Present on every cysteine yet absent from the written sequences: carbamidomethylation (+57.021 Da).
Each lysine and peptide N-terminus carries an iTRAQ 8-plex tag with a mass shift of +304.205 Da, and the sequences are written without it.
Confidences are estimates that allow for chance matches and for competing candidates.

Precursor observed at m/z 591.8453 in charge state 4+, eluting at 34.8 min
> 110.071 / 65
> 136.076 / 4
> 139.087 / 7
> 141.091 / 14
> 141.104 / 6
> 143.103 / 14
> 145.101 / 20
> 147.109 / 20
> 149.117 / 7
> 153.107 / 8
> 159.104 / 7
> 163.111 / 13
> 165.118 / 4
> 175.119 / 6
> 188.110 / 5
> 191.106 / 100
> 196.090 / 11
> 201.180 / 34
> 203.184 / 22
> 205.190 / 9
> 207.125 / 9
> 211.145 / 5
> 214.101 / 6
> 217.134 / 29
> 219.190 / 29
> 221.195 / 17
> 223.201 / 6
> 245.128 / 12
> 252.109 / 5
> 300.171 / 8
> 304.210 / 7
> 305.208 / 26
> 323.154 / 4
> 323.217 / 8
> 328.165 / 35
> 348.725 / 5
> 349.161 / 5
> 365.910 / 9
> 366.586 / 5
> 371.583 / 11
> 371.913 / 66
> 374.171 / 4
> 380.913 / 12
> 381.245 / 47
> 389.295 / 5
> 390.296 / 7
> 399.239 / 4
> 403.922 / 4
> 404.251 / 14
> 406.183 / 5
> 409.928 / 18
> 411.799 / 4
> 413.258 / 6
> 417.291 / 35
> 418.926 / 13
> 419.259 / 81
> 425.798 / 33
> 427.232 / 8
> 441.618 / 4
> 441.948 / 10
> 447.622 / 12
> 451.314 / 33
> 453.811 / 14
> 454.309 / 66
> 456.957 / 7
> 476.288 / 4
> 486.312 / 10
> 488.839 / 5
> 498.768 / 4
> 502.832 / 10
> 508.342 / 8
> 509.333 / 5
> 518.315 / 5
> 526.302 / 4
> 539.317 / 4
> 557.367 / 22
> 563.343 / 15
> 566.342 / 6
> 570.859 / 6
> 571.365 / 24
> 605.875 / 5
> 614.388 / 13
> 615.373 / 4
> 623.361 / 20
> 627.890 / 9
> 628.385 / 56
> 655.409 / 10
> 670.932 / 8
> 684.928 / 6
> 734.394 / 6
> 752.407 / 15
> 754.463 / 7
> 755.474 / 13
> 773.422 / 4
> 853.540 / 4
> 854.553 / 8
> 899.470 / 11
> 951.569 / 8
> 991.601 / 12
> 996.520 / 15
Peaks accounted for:
y1 +K	451.314
y2 +D	566.342
y3 +G	623.361
y4 +E	752.407
y5 +F	899.470
y6 +P	996.520
y6^2	498.768
b2^2 +LK	425.798
b3^2 +G	454.309
b4^2 +P	502.832
b5^2 +H	571.365
b5^3	381.245
b6^2 +N	628.385
b6^3	419.259
b7^2 +I	684.928
b7^3	456.957
y4-18	734.394
b2-17^2	417.291
a1	390.296
int. PHN	349.161
int. GPHN	406.183
imm H	110.071
tag ion	305.208
Top hit: LKGPHNIPFEGDK 0.99
Mods: only the fixed ones; Intensity explained: 39%; Cleavages seen: 11 of 12; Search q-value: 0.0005

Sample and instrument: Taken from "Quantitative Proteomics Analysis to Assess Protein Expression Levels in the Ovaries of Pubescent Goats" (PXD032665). The specimen is from Capra hircus. The sample: strain: Anhui white goat; material: ovary; itraq mix: prepubertal and pubertal ovaries. The digest was prepared with trypsin. Measurements were performed with Q Exactive HF as the instrument.